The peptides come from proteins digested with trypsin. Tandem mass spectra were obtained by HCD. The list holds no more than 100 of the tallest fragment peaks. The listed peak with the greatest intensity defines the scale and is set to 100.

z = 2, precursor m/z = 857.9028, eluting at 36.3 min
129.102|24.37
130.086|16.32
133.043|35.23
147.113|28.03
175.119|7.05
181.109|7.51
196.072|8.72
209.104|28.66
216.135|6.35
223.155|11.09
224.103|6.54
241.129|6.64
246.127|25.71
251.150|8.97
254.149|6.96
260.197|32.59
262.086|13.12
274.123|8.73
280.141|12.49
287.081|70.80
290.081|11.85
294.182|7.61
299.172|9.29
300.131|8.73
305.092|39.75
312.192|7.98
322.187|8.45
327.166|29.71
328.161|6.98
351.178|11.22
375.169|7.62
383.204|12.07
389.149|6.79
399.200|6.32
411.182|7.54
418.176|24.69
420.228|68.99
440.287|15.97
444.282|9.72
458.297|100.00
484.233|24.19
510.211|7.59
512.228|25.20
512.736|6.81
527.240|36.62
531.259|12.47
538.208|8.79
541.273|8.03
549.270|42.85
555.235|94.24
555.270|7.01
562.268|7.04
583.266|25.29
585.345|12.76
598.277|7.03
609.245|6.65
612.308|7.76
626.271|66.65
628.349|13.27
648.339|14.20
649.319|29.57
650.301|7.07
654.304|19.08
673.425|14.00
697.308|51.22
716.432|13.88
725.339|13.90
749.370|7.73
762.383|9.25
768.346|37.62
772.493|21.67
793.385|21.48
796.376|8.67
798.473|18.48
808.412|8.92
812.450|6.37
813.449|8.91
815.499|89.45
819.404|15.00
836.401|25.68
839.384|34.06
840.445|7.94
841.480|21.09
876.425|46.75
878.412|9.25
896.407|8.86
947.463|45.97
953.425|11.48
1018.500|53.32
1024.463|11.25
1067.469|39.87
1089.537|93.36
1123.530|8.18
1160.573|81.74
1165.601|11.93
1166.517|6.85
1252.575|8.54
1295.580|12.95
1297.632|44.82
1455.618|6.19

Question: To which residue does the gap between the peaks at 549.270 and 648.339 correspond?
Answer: Gap of 99.069 observed, consistent with residue mass 99.068 for valine (V).

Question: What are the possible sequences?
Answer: (carb)-TC(cam)LHAAAAGGNVEC(cam)IK [99%]

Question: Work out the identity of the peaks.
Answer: y1-H2O+ 129.10, y1-NH3+ 130.09, imm. C(cam) 133.04, y1+ 147.11, internal-HA-CO 181.11, internal-HA 209.10, internal-LH-CO 223.16, internal-C(cam)L-CO 246.13, internal-LH 251.15, y2+ 260.20, internal-EC(cam)-CO 262.09, internal-C(cam)L 274.12, internal-HAA 280.14, b2-H2O+ 287.08, internal-EC(cam) 290.08, internal-AGGN 300.13, b2+ 305.09, internal-LHA 322.19, internal-GGNV 328.16, internal-HAAA 351.18, internal-VEC(cam) 389.15, internal-C(cam)LH 411.18, b3+ 418.18, y3+ 420.23, a4+ 527.24, y4-H2O+ 531.26, y4+ 549.27, b4+ 555.24, a5+ 598.28, b5+ 626.27, y5+ 648.34, y13++ 649.32, b6+ 697.31, y6+ 762.38, b7+ 768.35, y7+ 819.40, b8+ 839.38, y8+ 876.43, b9+ 896.41, y9+ 947.46, b10+ 953.43, y10+ 1018.50, b11+ 1067.47, y11+ 1089.54, y12+ 1160.57, b13+ 1295.58, y13+ 1297.63, b14+ 1455.62

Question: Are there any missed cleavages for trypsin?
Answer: It has none.

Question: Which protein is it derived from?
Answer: Serine/threonine-protein phosphatase 6 regulatory ankyrin repeat subunit B (ANKRD44, Q8N8A2), residues 407 to 422.

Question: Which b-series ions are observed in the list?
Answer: b2, b3, b4, b5, b6, b7, b8, b9, b10, b11, b13 and b14.

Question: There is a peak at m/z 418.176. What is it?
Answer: The annotation at m/z 418.176 is b3+, which stands for the first 3 residues (TCL), charge 1+.